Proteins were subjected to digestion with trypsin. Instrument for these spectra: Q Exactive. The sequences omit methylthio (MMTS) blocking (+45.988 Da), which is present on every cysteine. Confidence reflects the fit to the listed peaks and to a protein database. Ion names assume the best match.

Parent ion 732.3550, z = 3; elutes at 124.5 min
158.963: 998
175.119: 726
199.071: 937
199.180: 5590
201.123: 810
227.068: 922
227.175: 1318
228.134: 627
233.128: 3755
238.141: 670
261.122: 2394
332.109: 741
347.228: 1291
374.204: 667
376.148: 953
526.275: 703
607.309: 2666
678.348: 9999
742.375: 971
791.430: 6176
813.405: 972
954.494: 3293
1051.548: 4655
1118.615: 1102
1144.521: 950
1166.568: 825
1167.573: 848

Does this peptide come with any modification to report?
No modifications to list.

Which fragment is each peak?
199.18 a(2), 201.12 int SL, 227.18 b(2), 233.13 int PY-CO, 261.12 int PY, 332.11 int SED, 347.23 y(3), 374.20 int PYI, 376.15 int DPY, 526.28 y(9)²⁺, 607.31 y(5), 678.35 y(6), 742.38 b(7), 791.43 y(7), 813.41 b(8), 954.49 y(8), 1051.55 y(9), 1144.52 b(11), 1166.57 y(10), 1167.57 y(10) isotope

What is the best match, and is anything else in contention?
LIENTGNASEDPYIAMESLK
Confidence: 0.99
Runners-up: none

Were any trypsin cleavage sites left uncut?
The peptide contains none.

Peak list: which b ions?
b2, b7, b8 and b11.

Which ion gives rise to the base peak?
You are looking at y(6) at m/z 678.348, which corresponds to the last 6 residues (AMESLK), charge 1+.

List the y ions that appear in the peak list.
y3, y5, y6, y7, y8, y9 and y10.